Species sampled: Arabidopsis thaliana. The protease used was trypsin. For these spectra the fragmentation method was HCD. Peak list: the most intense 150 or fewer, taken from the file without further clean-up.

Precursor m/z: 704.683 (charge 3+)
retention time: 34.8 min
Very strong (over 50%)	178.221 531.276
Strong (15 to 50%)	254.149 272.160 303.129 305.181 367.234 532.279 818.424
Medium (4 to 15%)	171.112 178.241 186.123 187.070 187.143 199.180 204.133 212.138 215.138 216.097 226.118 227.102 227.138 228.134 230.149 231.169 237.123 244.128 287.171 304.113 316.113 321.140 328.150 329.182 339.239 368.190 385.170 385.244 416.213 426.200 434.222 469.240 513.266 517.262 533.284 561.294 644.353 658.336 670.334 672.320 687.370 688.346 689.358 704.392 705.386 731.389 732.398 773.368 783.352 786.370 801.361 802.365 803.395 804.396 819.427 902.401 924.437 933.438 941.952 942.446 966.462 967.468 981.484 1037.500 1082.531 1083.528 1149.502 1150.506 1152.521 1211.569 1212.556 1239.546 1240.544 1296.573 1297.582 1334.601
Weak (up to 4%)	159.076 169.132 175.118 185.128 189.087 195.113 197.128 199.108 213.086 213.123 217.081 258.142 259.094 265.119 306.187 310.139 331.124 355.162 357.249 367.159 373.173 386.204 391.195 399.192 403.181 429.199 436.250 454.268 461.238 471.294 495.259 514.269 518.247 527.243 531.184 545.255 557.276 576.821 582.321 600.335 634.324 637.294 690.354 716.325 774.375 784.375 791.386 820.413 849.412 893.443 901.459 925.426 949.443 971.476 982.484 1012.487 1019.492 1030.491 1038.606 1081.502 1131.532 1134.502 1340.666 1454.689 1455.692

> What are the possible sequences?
{"TKGEEIDKETYSSIPETGK": "very strong"}

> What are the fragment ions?
186.123  y2-H2O
204.133  y2
212.138  b2-H2O
213.123  b2-NH3
230.149  b2
287.171  b3
305.181  y3
306.187  y3 iso1
310.139  internal PET-H2O
316.113  internal GEE
328.150  internal PET
355.162  internal DKE-H2O
373.173  internal DKE
385.170  internal PETG
399.192  b4-NH3
416.213  b4
429.199  internal GEEI
434.222  y4
513.266  y5-H2O
514.269  y5-H2O iso1
517.262  a5
527.243  b5-H2O
531.276  y5
532.279  y5 iso1
533.284  y5 iso2
545.255  b5
557.276  b10-H2O²⁺
644.353  y6
658.336  b6
670.334  y12²⁺
731.389  y7
732.398  y7 iso1
773.368  b7
774.375  b7 iso1
791.386  b14²⁺
818.424  y8
819.427  y8 iso1
901.459  b8
933.438  y17-NH3²⁺
941.952  y17²⁺
942.446  y17²⁺ iso1
981.484  y9
982.484  y9 iso1
1012.487  b9-H2O
1030.491  b9
1082.531  y10
1083.528  y10 iso1
1131.532  b10
1211.569  y11
1454.689  y13
1455.692  y13 iso1

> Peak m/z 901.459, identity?
The signal at m/z 901.459 is annotated b8: the first 8 residues (TKGEEIDK), charge 1+.

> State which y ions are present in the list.
y2, y3, y4, y5, y6, y7, y8, y9, y10, y11, y12, y13 and y17.

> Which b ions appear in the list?
b2, b3, b4, b5, b6, b7, b8, b9, b10 and b14.